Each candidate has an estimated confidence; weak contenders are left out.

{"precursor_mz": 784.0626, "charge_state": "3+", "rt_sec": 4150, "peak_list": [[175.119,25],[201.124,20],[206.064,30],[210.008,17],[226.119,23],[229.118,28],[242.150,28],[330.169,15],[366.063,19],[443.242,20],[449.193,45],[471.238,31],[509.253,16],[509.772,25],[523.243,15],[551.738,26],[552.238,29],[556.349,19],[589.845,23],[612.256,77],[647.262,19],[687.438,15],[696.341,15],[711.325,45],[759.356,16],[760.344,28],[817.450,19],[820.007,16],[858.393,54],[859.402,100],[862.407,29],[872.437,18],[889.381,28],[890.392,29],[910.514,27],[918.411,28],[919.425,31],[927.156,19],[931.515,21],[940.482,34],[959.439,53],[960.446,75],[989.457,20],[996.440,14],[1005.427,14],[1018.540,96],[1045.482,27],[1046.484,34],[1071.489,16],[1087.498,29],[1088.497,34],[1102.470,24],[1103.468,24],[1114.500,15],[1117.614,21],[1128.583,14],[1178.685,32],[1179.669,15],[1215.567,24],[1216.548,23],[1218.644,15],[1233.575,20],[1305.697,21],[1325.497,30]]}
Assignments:
443.242	a4
471.238	b4
509.772	y9 2+
523.243	b8 2+
687.438	y6
696.341	b6
859.402	b7
931.515	y8
940.482	y16 2+
989.457	b17 2+
1018.540	y9
1045.482	b8
1046.484	b8 iso1
1114.500	b9-H2O
1117.614	y10
1215.567	b10-H2O
1216.548	b10-NH3
1218.644	y11
1233.575	b10
1305.697	y12
Proposed peptide: VSFHPQYWSTVSDEAKDLIK (very strong)
Modifications: none
Matched intensity: 33%
Bonds covered: 10 of 19
Source protein: non-specific serine/threonine protein kinase (CAMK, D8LK20)
Location: 285-304
Measured neutral mass: 2349.166 Da
Residues whose order the peaks leave open: V1-H4, P5-Q6, D13-E14, A15-D17, L18-K20

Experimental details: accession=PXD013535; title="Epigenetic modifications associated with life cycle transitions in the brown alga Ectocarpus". Taxonomy: Ectocarpus siliculosus. Conditions of this sample: strain: Ec32; material: histones from isolated nuclei; extract: acid-extracted histones, SDS-PAGE gel band, protease digest. Proteolysis: trypsin. Acquisition: HCD on Q Exactive HF-X.